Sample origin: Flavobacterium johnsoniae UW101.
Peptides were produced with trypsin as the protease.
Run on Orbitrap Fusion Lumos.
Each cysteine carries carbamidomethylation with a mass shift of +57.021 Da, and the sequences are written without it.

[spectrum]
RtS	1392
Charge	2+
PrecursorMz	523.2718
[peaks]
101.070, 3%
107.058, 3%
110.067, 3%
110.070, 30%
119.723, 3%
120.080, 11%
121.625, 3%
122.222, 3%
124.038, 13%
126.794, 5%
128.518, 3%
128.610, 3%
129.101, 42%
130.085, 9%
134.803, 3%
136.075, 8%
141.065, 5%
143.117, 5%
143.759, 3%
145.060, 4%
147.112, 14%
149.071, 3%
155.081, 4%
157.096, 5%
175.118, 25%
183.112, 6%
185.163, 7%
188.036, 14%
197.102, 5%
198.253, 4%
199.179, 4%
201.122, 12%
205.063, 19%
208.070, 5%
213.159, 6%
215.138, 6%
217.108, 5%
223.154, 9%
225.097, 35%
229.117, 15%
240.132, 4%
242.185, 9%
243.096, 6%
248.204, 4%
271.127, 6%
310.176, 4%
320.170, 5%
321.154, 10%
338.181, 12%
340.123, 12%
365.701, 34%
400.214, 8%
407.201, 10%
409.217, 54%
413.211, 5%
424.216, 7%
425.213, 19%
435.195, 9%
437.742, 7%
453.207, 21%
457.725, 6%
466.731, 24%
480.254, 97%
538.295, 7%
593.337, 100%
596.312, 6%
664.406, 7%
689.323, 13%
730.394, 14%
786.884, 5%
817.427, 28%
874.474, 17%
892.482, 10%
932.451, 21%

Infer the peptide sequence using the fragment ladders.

Since the precursor at m/z 523.2718 has charge 2+, its neutral mass is 1044.529 Da.

Here is the y series, read from the C-terminus and starting from water plus a proton (19.018):
y1 175.118: +156.100 = R
y2 338.181: +163.063 = Y
y3 409.217: +71.036 = A
y4 480.254: +71.037 = A
y5 593.337: +113.083 = L/I
y6 730.394: +137.057 = H
y7 817.427: +87.033 = S
y8 932.451: +115.024 = D
From the last y ion to the whole peptide (MH+): 113.09 = L/I

b series (read from the N-terminus; start 1.007, a proton):
b2 229.117: +228.110 = perhaps D + L/I, or E + V, or M + P (order unknown)
b4 453.207: +224.090 = perhaps H + S (order unknown)

Result: IDSHIAAYR, 1044.535 Da (calculated). Note that the steps do not separate L from I.

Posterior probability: 99%
Peaks accounted for:
m/z 110.070: imm H
m/z 136.075: imm Y
m/z 175.118: y1
m/z 197.102: internal SH-CO
m/z 201.122: a2
m/z 225.097: internal SH
m/z 229.117: b2
m/z 320.170: y2-H2O
m/z 321.154: y2-NH3
m/z 338.181: y2
m/z 340.123: internal DSH
m/z 365.701: y6(2+)
m/z 400.214: y7-H2O(2+)
m/z 409.217: y3
m/z 425.213: a4
m/z 435.195: b4-H2O
m/z 453.207: b4
m/z 457.725: y8-H2O(2+)
m/z 466.731: y8(2+)
m/z 480.254: y4
m/z 593.337: y5
m/z 730.394: y6
m/z 817.427: y7
m/z 932.451: y8